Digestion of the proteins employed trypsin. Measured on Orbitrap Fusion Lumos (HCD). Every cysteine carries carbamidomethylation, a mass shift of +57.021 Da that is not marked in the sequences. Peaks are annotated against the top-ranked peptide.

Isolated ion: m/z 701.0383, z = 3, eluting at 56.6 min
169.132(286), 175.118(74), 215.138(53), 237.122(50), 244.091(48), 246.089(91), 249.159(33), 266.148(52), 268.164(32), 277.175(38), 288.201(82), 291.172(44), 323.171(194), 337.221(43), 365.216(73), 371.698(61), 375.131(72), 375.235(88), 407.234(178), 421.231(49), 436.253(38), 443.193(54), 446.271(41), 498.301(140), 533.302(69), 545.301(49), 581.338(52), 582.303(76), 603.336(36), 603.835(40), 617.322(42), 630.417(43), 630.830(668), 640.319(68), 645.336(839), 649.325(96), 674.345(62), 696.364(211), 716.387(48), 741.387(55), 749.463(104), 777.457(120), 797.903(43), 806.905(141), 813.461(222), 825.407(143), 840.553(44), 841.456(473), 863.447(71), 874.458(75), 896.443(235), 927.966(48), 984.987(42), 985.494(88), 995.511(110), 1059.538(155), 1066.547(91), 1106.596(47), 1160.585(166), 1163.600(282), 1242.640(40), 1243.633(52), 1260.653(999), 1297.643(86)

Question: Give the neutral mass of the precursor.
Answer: Neutral mass = 3 × (m/z − 1.00728) = 2100.093 Da.

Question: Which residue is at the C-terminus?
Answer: Arginine, symbol R.

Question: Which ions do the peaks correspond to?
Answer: {"y12": 1260.653, "b5": 645.336, "y12 2+": 630.830, "b7": 841.456, "y11": 1163.600, "y8": 896.443, "a7": 813.461, "y6": 696.364, "b5 2+": 323.171, "y7": 825.407, "b4": 498.301, "b7-CH4SO": 777.457, "y9": 995.511, "y10": 1066.547, "y2": 288.201, "y11 2+": 582.303, "y1": 175.118, "internal VPPA": 365.216, "y5": 533.302, "b6 2+": 371.698, "y12-NH3": 1243.633, "b5-CH4SO": 581.338, "internal PPA": 266.148, "b7 2+": 421.231, "b10": 1106.596, "y4": 446.271, "b11 2+ M+1": 603.835, "y12-H2O": 1242.640, "internal PPAVA": 436.253, "b11 2+": 603.336, "internal PAV": 268.164}

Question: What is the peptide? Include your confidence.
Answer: LRDLM(+15.99)PVPPAVAEYSTGLR, probability 99%

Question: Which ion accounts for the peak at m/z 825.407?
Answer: The ion y7 gives the peak at m/z 825.407; it corresponds to the last 7 residues (EYSTGLR), charge 1+.

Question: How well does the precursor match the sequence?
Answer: The calculated value is m/z 701.0419, and the resulting error is -5.1 ppm.

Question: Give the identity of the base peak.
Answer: The m/z 1260.653 peak is y12, meaning the last 12 residues (PPAVAEYSTGLR), charge 1+.

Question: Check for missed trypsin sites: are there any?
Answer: The missed-cleavage count is 1, with no cut after R2.